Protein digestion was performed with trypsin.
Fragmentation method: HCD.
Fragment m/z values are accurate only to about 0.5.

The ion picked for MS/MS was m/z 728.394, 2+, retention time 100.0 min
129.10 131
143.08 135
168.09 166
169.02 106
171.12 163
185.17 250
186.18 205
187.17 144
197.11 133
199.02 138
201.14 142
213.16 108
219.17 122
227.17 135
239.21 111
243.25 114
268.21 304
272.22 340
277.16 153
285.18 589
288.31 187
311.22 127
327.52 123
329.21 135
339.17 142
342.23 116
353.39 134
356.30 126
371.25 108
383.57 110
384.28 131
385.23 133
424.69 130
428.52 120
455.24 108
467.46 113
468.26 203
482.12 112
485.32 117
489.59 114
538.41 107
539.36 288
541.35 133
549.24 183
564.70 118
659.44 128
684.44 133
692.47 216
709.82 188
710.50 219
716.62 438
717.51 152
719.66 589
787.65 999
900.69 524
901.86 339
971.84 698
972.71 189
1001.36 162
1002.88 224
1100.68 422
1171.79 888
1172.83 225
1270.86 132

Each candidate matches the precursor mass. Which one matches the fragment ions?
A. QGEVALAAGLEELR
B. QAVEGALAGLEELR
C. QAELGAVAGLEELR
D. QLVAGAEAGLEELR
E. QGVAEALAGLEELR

Chosen: E (QGVAEALAGLEELR). Matches among the b and y ions: 8 for A, 8 for B, 6 for C, 4 for D and 13 for E.

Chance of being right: 99%
Marked peaks: {"168.09": "b2-H2O", "268.21": "b3-NH3", "285.18": "b3", "288.31": "y2", "339.17": "b4-NH3", "356.30": "b4", "467.46": "b5-H2O", "468.26": "b5-NH3", "485.32": "b5", "538.41": "b6-H2O", "539.36": "b6-NH3", "659.44": "y5", "716.62": "y6", "717.51": "y6 13C", "719.66": "parent-H2O++", "787.65": "y7", "900.69": "y8", "901.86": "y8 13C", "971.84": "y9", "972.71": "y9 13C", "1100.68": "y10", "1171.79": "y11", "1172.83": "y11 13C", "1270.86": "y12"}